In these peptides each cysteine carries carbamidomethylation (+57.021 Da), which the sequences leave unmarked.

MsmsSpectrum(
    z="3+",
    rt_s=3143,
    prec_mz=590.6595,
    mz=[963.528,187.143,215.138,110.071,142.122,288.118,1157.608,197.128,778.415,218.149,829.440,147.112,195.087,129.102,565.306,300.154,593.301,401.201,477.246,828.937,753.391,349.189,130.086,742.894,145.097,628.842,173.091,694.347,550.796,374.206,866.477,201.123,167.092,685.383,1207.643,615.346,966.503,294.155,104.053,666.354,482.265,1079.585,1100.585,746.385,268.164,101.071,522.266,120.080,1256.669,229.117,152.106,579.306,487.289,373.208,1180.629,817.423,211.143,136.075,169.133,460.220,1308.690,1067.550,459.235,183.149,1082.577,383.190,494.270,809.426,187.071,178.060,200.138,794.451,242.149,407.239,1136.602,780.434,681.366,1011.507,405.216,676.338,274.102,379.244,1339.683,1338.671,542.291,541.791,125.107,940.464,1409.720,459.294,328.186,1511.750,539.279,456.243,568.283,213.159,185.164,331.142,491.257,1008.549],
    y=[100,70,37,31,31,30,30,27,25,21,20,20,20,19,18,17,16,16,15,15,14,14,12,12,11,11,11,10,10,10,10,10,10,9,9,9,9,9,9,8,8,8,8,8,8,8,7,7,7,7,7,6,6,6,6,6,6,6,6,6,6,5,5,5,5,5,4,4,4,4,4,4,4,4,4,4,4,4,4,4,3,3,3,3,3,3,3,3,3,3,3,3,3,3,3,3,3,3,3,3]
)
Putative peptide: ITADLVGHPLYIQMAK, very high
Modified residues: none
Molecular formula: C81H132N20O22S
Protein: Guanylate cyclase (LOC116296150, A0A6P8HXB2)
Explained peaks: 101.071 -> Q immonium; 104.053 -> M immonium; 110.071 -> H immonium; 129.102 -> y1-H2O; 130.086 -> y1-NH3; 136.075 -> Y immonium; 145.097 -> int. TA-CO; 147.112 -> y1; 167.092 -> int. GH-CO; 173.091 -> int. TA; 183.149 -> int. PL-CO; 185.164 -> int. LV-CO; 187.071 -> int. AD; 187.143 -> a2; 195.087 -> int. GH; 197.128 -> b2-H2O; 200.138 -> y2-H2O; 201.123 -> y2-NH3; 211.143 -> int. PL; 213.159 -> int. LV; 215.138 -> b2; 218.149 -> y2; 229.117 -> int. DL; 242.149 -> int. IQ; 268.164 -> b3-H2O; 288.118 -> int. TAD; 294.155 -> int. VGH; 300.154 -> int. ADL; 328.186 -> int. DLV; 331.142 -> int. QMA; 349.189 -> y3; 373.208 -> a4; 374.206 -> int. PLY; 383.190 -> b4-H2O; 401.201 -> b4; 407.239 -> int. LVGH; 459.235 -> y4-H2O; 460.220 -> y4-NH3; 477.246 -> y4; 482.265 -> y8++; 487.289 -> int. PLYI; 550.796 -> y9++; 579.306 -> y10++; 615.346 -> int. PLYIQ; 628.842 -> y11++; 685.383 -> y12++; 742.894 -> y13++; 746.385 -> int. PLYIQM; 753.391 -> y6; 778.415 -> y14++; 828.937 -> y15++; 829.440 -> y15++ M+1; 866.477 -> y7; 963.528 -> y8; 1100.585 -> y9; 1157.608 -> y10; 1180.629 -> b11; 1256.669 -> y11

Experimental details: The sample comes from Actinia fragacea. Conditions of this sample: extract: SDT buffer protein extract, trypsin digest. Proteins were digested with trypsin. Acquired on Q Exactive HF.